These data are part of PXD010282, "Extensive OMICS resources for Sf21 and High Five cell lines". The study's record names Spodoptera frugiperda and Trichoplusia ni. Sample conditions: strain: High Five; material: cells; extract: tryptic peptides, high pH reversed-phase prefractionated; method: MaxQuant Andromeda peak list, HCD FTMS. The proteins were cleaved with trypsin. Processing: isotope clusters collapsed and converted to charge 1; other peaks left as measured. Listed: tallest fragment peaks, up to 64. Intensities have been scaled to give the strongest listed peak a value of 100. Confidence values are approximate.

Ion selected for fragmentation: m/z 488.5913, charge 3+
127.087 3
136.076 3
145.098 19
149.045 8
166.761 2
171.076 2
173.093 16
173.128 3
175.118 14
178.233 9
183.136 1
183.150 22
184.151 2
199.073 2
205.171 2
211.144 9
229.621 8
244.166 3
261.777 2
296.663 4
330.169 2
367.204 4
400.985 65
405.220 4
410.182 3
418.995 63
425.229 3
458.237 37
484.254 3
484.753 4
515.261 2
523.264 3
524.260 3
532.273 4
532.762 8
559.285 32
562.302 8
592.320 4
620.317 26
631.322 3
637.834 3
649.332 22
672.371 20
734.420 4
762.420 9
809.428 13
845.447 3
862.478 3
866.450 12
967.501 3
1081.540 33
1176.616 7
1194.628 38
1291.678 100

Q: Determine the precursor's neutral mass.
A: M = (m/z − 1.00728) × 3 = 1462.752 Da.

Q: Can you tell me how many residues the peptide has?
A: The peptide is 14 residues long.

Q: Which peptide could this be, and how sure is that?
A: {"ATPLNTGHLTPADR": "near certain, 99%"}

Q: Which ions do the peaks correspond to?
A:
  145.098 a2
  173.093 b2
  175.118 y1
  183.150 PL-CO internal
  184.151 PL-CO internal M+1
  211.144 PL internal
  229.621 y4²⁺
  405.220 y7²⁺
  410.182 NTGH internal
  458.237 y4
  484.254 y9²⁺
  484.753 y9²⁺ M+1
  532.273 y10-H2O²⁺
  532.762 y10-NH3²⁺
  559.285 y5
  620.317 PLNTGH internal
  637.834 y12-NH3²⁺
  672.371 y6
  809.428 y7
  866.450 y8
  967.501 y9
  1081.540 y10
  1176.616 y11-H2O
  1194.628 y11
  1291.678 y12

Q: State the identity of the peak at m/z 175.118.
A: mz=175.118; ion=y1; description=the last residue (R), charge 1+

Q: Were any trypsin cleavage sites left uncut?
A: Missed sites: 0.

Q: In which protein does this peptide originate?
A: non-specific serine/threonine protein kinase (SFRICE_016819, A0A2H1V0Z5, Spodoptera frugiperda), residues 485 to 498 (not unique: other genes encoding it, 2).

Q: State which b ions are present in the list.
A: b2.